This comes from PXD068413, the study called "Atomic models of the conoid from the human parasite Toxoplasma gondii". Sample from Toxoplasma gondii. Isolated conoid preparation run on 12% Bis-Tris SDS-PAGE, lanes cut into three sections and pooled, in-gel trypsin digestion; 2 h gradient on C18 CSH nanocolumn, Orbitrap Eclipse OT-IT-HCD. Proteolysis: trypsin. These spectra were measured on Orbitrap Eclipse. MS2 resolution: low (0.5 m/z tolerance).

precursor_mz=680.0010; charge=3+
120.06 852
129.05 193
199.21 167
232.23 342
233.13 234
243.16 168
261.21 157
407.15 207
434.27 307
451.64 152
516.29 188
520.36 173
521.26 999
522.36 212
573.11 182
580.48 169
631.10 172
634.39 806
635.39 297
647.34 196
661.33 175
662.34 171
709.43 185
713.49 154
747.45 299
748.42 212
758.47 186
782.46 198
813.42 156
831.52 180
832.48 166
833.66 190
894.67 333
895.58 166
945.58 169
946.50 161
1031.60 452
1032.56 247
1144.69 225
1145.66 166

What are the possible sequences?
VVDAQC[Carbamidomethyl]SAAELFLLSSDGR
Confidence in the match: very strong
Other contenders: none

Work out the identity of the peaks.
120.06,imm. F
199.21,b2
232.23,y2
261.21,y5++
434.27,y4
451.64,b9++
516.29,b10++
521.26,y5
522.36,y5 iso1
573.11,b11++
631.10,y12-H2O++
634.39,y6
635.39,y6 iso1
747.45,y7
813.42,b8-H2O
831.52,b8
894.67,y8
895.58,y8 iso1
1031.60,b10
1032.56,b10 iso1
1144.69,b11
1145.66,b11 iso1

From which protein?
Regulator of chromosome condensation (RCC1) repeat-containing protein (TGME49_310290, S8ES19), residues 284 to 302.